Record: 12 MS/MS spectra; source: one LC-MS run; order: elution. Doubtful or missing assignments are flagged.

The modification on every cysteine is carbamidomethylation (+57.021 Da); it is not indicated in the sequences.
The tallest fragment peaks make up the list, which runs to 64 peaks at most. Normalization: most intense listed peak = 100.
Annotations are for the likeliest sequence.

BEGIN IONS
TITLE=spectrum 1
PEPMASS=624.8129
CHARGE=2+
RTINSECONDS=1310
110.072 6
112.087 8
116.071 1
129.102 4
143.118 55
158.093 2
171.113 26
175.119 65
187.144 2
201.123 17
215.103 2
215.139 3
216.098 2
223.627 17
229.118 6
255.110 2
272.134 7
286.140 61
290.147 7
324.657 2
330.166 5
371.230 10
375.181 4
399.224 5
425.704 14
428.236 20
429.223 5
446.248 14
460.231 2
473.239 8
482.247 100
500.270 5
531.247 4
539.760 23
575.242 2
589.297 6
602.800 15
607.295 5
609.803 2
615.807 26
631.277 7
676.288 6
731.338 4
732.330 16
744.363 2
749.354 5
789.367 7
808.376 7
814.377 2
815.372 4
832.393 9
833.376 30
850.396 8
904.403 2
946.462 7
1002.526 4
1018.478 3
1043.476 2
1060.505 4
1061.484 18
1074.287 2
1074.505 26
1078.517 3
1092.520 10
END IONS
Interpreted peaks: 112.087 imm. R-NH3; 143.118 a2; 158.093 y1-NH3; 171.113 b2; 175.119 y1; 187.144 IT-CO internal; 201.123 DI-CO internal; 215.103 VD internal; 215.139 IT internal; 229.118 DI internal; 272.134 y2-H2O; 286.140 b3; 290.147 y2; 324.657 y5++; 330.166 DIT internal; 371.230 a4; 375.181 y6++; 399.224 b4; 425.704 y7++; 428.236 y3-H2O; 429.223 y3-NH3; 446.248 y3; 473.239 y8-H2O++; 482.247 y8++; 500.270 b5; 531.247 y9-NH3++; 539.760 y9++; 589.297 y10++; 615.807 p-H2O++; 631.277 y5-NH3; 731.338 y6-H2O; 732.330 y6-NH3; 749.354 y6; 832.393 y7-H2O; 833.376 y7-NH3; 850.396 y7; 946.462 y8-NH3; 1060.505 y9-H2O; 1061.484 y9-NH3; 1074.505 b10; 1078.517 y9
Peptide: AVDITTSDRDR
Estimated probability: 99%
Theoretical neutral mass: 1247.6106 Da | Intensity explained: 86% | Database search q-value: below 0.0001 | Measured neutral mass: 1247.611 Da

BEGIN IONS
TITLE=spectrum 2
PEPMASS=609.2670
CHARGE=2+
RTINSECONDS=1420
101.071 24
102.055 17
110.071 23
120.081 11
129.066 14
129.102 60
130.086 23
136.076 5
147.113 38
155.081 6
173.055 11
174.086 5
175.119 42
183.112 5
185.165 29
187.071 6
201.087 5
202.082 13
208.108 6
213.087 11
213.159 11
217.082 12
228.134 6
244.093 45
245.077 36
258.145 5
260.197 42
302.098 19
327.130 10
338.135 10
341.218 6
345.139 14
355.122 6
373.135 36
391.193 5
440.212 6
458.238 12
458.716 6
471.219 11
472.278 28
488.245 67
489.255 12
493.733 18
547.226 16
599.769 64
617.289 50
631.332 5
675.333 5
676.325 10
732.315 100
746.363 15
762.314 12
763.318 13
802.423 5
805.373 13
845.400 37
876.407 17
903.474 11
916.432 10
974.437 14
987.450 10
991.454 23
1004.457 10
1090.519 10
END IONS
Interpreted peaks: 101.071 a2; 102.055 imm. E; 129.066 b2; 175.119 y1; 244.093 b3; 302.098 GDE internal; 345.139 a4; 355.122 b4-H2O; 373.135 b4; 391.193 y3; 471.219 y4-NH3; 488.245 y4; 617.289 y5; 732.315 y6; 845.400 y7; 974.437 y8
Peptide: AGDEIDEPSER
Estimated probability: 99%
Theoretical neutral mass: 1216.5208 Da | Intensity explained: 41% | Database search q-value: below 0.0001 | Protein: Zinc finger protein 512 (ZNF512, Q96ME7) | Measured neutral mass: 1216.519 Da

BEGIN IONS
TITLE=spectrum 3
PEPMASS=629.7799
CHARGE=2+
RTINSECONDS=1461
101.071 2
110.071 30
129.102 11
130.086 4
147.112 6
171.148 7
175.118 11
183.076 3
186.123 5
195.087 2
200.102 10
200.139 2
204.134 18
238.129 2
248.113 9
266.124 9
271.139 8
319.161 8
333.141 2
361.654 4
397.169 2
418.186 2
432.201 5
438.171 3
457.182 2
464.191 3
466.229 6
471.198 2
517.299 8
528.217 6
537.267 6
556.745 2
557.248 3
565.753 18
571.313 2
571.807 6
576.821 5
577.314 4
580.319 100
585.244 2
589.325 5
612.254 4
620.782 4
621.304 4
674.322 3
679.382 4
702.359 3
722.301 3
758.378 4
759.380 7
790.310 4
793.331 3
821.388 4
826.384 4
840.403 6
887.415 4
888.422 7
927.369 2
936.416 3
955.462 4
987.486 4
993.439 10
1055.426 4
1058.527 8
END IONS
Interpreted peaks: 101.071 a2; 110.071 imm. H; 129.102 y1-H2O; 130.086 y1-NH3; 147.112 y1; 186.123 y2-H2O; 204.134 y2; 238.129 a3; 248.113 b3-H2O; 266.124 b3; 319.161 y3; 361.654 b7++; 397.169 b8++; 438.171 b5; 457.182 HGDF internal; 466.229 y4; 471.198 DFHA internal; 528.217 b10++; 537.267 y5; 556.745 y10-H2O++; 557.248 y10-NH3++; 565.753 y10++; 585.244 b6; 620.782 p-H2O++; 674.322 y6; 722.301 b7; 793.331 b8; 821.388 y7; 936.416 y8; 993.439 y9; 1055.426 b10
Peptide: GAHGDFHAFDGK
Estimated probability: 90%
Theoretical neutral mass: 1257.5527 Da | Intensity explained: 43% | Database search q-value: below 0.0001 | Protein: Macrophage metalloelastase (MMP12, P39900) | Measured neutral mass: 1257.545 Da

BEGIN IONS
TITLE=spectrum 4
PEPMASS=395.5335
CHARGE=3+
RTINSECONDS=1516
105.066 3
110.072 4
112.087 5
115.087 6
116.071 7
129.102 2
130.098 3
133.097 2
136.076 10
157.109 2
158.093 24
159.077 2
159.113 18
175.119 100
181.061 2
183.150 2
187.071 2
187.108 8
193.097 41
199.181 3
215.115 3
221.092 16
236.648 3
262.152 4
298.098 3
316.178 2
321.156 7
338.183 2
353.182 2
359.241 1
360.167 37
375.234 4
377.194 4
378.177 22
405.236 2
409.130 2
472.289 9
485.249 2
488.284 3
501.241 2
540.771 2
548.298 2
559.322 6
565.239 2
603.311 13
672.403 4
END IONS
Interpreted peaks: 110.072 imm. H; 112.087 imm. R-NH3; 157.109 y1-H2O; 158.093 y1-NH3; 175.119 y1; 236.648 y4++; 262.152 y2; 298.098 CH internal; 338.183 HLS internal; 375.234 y3; 405.236 y7++; 472.289 y4; 485.249 y8++; 540.771 y9-NH3++; 559.322 y5; 672.403 y6
Peptide: SQCHLSPISR
Estimated probability: 99%
Theoretical neutral mass: 1183.5768 Da | Intensity explained: 43% | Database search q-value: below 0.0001 | Protein: Insulin growth factor-like family member 3 (IGFL3, Q6UXB1) | Measured neutral mass: 1183.579 Da

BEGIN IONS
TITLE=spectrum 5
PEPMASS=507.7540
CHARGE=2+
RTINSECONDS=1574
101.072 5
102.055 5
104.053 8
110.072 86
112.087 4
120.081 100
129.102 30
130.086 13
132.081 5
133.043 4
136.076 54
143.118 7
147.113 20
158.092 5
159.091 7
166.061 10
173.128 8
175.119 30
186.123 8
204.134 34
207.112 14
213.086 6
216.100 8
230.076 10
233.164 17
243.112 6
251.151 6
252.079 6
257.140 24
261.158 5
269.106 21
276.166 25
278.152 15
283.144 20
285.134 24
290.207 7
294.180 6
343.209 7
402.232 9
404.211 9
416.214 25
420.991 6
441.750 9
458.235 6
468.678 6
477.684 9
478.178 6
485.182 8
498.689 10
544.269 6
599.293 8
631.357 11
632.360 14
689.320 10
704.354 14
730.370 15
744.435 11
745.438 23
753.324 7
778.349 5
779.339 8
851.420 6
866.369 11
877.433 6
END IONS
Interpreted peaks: 110.072 imm. H; 120.081 imm. F; 129.102 y1-H2O; 130.086 y1-NH3; 147.113 y1; 186.123 y2-H2O; 204.134 y2; 257.140 a2; 285.134 b2; 416.214 y4; 544.269 y6; 599.293 b6; 730.370 y8; 877.433 y9
Peptide: HFSVGAPDGK
Estimated probability: 99%
Theoretical neutral mass: 1013.4930 Da | Intensity explained: 43% | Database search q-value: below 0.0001 | Protein: Protocadherin Fat 2 (FAT2, Q9NYQ8) | Measured neutral mass: 1013.493 Da

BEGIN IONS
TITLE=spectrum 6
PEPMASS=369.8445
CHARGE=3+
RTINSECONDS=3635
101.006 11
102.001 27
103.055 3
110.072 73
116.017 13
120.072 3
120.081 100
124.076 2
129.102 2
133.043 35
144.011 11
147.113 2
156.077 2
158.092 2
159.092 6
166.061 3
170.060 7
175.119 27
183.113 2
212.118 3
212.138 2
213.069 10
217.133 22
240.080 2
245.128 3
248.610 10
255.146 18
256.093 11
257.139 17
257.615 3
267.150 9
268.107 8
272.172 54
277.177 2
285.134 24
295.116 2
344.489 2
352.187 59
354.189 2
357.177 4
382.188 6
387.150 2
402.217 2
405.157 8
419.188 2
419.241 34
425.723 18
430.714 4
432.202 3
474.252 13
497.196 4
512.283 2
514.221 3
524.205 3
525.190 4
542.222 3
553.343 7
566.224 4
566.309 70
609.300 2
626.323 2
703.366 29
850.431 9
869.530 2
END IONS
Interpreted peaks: 110.072 imm. H; 120.081 imm. F; 133.043 a1; 158.092 y1-NH3; 175.119 y1; 217.133 PF-CO internal; 240.080 b2-H2O; 245.128 PF internal; 255.146 y2-NH3; 257.139 FH-CO internal; 272.172 y2; 285.134 FH internal; 352.187 y5++; 382.188 PFH internal; 387.150 b3-H2O; 402.217 y3-NH3; 405.157 b3; 419.241 y3; 425.723 y6++; 432.202 FHF internal; 474.252 y7++; 514.221 a4; 524.205 b4-H2O; 542.222 b4; 566.309 y4; 703.366 y5; 850.431 y6
Peptide: CPFHFFPR
Estimated probability: 99%
Theoretical neutral mass: 1106.5120 Da | Intensity explained: 76% | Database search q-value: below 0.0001 | Protein: Odontogenesis associated phosphoprotein (ODAPH, Q17RF5) | Measured neutral mass: 1106.512 Da

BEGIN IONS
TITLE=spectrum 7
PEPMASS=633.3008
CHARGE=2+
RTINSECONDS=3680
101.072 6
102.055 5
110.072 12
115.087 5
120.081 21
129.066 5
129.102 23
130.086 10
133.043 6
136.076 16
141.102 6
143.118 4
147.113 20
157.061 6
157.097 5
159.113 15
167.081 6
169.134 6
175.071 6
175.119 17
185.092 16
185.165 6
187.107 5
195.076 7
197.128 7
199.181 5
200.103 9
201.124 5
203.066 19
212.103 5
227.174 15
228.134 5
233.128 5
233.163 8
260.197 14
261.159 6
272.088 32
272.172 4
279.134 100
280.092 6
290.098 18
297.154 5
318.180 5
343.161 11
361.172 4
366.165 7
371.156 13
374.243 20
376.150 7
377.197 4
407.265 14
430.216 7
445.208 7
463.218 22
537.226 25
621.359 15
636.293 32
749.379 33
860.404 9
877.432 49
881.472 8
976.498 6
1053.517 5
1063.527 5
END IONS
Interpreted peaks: 101.072 imm. Q; 133.043 imm. C(cam); 175.071 a2; 175.119 y1; 203.066 b2; 272.088 b3-H2O; 290.098 b3; 371.156 b4-H2O; 377.197 y3; 537.226 y4; 636.293 y5; 749.379 y6; 860.404 y7-NH3; 877.432 y7; 976.498 y8; 1063.527 y9
Peptide: SDSVQLVCMAR
Estimated probability: 99%
Theoretical neutral mass: 1264.5904 Da | Intensity explained: 35% | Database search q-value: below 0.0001 | Protein: Matrix-remodeling-associated protein 5 (MXRA5, Q9NR99) | Measured neutral mass: 1264.587 Da

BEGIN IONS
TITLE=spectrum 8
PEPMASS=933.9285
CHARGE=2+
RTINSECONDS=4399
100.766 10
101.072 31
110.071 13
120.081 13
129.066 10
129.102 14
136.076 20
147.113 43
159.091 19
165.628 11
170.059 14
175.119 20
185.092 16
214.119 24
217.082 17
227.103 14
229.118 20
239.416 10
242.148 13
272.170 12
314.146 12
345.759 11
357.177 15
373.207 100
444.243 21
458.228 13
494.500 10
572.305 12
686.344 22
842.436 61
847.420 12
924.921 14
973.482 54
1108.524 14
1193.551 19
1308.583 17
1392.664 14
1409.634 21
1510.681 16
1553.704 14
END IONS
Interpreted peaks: 101.072 a2; 129.066 b2; 129.102 y1-H2O; 136.076 imm. Y; 147.113 y1; 214.119 VN internal; 217.082 DT internal; 227.103 PE internal; 229.118 LD internal; 242.148 b3; 314.146 NQA internal; 357.177 b4; 373.207 y3; 444.243 y4; 458.228 b5; 572.305 y5; 686.344 y6; 842.436 y8; 924.921 p-H2O++; 973.482 y9; 1193.551 y11; 1308.583 y12; 1409.634 y13; 1510.681 y14
Peptide: GALDTTDGYMGVNQAPEK
Estimated probability: 99%
Theoretical neutral mass: 1865.8465 Da | Intensity explained: 74% | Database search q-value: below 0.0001 | Protein: Microtubule-actin cross-linking factor 1, isoforms 1/2/3/4/5 (MACF1, Q9UPN3) | Measured neutral mass: 1865.842 Da

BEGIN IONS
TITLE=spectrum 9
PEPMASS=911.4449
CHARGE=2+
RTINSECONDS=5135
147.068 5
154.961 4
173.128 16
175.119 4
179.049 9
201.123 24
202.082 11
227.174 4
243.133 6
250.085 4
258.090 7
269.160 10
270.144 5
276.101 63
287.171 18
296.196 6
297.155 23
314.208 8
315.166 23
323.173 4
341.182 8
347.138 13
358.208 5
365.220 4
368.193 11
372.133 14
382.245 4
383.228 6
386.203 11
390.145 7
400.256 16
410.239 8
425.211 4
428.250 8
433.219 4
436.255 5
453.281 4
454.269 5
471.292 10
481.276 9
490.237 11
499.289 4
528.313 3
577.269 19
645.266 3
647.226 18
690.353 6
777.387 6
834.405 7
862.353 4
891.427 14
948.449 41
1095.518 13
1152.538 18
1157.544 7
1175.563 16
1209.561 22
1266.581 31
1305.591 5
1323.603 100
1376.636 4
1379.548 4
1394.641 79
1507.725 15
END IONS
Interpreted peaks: 173.128 SL-CO internal; 175.119 y1; 201.123 SL internal; 202.082 b3; 227.174 LL internal; 287.171 a4; 296.196 SLL-H2O internal; 297.155 b4-H2O; 314.208 SLL internal; 315.166 b4; 400.256 a5; 410.239 b5-H2O; 428.250 b5; 433.219 y5; 471.292 a6; 481.276 b6-H2O; 490.237 y6; 499.289 b6; 577.269 y7; 690.353 y8; 777.387 y9; 834.405 y10; 891.427 y11; 948.449 y12; 1095.518 y13; 1152.538 y14; 1209.561 y15; 1266.581 y16; 1305.591 y17-H2O; 1323.603 y17; 1376.636 y18-H2O; 1394.641 y18; 1507.725 y19
Peptide: GGSLLAGGGGFGGGSLSGGGGSR
Estimated probability: 99%
Theoretical neutral mass: 1820.8765 Da | Intensity explained: 68% | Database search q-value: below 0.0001 | Protein: Keratin, type I cytoskeletal 15 (KRT15, P19012) | Measured neutral mass: 1820.875 Da

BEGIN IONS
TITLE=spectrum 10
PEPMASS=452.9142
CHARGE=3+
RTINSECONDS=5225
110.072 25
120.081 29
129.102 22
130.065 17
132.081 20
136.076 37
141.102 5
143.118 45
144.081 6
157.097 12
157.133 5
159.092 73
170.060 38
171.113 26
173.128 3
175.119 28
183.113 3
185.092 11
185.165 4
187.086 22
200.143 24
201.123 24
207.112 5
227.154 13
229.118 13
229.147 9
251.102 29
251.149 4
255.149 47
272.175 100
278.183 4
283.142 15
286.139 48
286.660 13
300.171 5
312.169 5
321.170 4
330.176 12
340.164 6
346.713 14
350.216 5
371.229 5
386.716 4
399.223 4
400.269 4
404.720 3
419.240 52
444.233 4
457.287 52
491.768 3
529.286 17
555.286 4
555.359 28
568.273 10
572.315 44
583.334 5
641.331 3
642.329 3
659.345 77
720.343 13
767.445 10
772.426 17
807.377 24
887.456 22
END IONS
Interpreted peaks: 175.119 y1; 321.170 y5-H2O++; 330.176 y5++; 386.716 y6++; 444.233 y7++; 568.273 b5-NH3; 641.331 y5-H2O; 659.345 y5; 772.426 y6; 887.456 y7
Peptide: NKVQDLENQLR
Estimated probability: 75%
Measured neutral mass: 1355.721 Da

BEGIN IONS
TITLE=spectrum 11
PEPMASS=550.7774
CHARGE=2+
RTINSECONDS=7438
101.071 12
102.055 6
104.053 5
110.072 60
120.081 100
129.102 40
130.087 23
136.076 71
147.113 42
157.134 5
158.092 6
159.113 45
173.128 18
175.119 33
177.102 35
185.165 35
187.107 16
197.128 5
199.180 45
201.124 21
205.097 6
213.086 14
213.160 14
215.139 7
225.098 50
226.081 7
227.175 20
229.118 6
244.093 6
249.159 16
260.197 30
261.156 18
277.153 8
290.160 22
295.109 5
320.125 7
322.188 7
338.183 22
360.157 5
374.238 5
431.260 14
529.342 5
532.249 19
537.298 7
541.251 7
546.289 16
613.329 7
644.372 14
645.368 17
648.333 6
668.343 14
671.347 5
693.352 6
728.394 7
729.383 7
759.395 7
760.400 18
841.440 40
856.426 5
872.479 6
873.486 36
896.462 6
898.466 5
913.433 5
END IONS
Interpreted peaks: 104.053 imm. M; 120.081 imm. F; 129.102 y1-H2O; 130.087 y1-NH3; 136.076 imm. Y; 147.113 y1; 177.102 a2; 187.107 y2-NH3; 205.097 b2; 261.156 y3; 320.125 b3; 360.157 DLM internal; 374.238 y4; 537.298 y5; 668.343 y6; 896.462 y8
Peptide: GFDLMYIGGK
Estimated probability: 99%
Theoretical neutral mass: 1099.5372 Da | Intensity explained: 34% | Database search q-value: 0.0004 | Protein: Nephronectin (NPNT, Q6UXI9) | Measured neutral mass: 1099.540 Da

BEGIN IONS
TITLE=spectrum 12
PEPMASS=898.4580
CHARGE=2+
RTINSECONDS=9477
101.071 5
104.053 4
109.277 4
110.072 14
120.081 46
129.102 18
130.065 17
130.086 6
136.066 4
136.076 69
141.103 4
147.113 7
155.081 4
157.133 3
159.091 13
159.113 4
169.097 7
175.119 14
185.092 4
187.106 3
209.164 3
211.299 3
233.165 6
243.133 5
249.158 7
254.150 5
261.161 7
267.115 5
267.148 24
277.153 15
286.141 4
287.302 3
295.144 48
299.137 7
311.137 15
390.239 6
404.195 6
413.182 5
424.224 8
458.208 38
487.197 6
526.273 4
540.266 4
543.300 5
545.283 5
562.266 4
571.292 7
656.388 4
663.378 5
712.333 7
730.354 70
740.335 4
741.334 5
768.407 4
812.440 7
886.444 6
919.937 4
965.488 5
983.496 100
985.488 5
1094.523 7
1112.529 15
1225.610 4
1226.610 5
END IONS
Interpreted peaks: 120.081 imm. F; 129.102 y1-H2O; 130.086 y1-NH3; 136.076 imm. Y; 141.103 PA-CO internal; 147.113 y1; 155.081 PG internal; 169.097 PA internal; 243.133 LE internal; 249.158 YL-CO internal; 254.150 PGV internal; 267.148 a2; 277.153 YL internal; 295.144 b2; 311.137 FY internal; 390.239 YLL internal; 404.195 y3; 424.224 FYL internal; 458.208 b3; 487.197 PAGTC internal; 543.300 a4; 562.266 y5; 571.292 b4; 712.333 y7-H2O; 730.354 y7; 886.444 y9; 965.488 y10-H2O; 983.496 y10; 1094.523 y11-H2O; 1112.529 y11; 1225.610 y12; 1226.610 y12 13C
Peptide: FFYLLEPGVPAGTCPK
Estimated probability: 99%
Theoretical neutral mass: 1794.9015 Da | Intensity explained: 76% | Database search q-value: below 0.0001 | Protein: Suppressor of tumorigenicity 14 protein (ST14, Q9Y5Y6) | Measured neutral mass: 1794.901 Da

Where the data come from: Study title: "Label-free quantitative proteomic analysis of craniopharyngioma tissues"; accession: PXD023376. Source species: Homo sapiens. Recorded for this sample: material: tumor tissue; clinical group: adamantinomatous craniopharyngioma. enzyme=trypsin. Instrument and fragmentation method: Q Exactive Plus, HCD.